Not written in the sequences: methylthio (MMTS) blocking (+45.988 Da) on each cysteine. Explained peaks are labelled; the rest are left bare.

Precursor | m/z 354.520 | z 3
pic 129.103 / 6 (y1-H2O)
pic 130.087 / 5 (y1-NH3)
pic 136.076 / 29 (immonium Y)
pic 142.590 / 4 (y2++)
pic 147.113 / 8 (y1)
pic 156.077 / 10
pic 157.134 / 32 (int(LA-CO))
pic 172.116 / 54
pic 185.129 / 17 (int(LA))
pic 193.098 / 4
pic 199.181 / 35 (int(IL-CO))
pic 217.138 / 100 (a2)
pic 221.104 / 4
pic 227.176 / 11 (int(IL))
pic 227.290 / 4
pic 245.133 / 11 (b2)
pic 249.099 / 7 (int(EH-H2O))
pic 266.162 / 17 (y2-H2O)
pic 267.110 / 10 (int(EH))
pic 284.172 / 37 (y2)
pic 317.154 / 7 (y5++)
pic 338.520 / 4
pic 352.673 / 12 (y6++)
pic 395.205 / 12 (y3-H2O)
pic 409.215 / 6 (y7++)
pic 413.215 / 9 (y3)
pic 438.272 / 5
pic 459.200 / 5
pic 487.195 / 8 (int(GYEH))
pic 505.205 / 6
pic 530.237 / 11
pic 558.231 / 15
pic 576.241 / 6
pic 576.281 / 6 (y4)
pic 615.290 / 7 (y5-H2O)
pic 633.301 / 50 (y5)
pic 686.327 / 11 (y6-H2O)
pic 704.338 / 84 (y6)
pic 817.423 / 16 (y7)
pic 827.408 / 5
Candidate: MILAGYEHK, probability 0.99
Modifications: none
Bonds covered: 7 of 8
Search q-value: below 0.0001
Measured neutral mass: 1060.538 Da

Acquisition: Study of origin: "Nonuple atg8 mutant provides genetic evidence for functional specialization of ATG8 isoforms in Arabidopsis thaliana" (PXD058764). The sample under study is from Arabidopsis thaliana. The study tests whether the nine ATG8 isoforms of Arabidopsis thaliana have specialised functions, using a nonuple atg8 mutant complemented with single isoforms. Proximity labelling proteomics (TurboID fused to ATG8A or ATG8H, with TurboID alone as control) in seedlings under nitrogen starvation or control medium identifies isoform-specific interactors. Sample conditions: strain: Col-0; material: seedlings, 7-day-old; extract: streptavidin pull-down of biotinylated proteins, on-bead trypsin digest. The peptides come from proteins digested with trypsin. How were the spectra acquired? On Orbitrap Exploris 480, using HCD.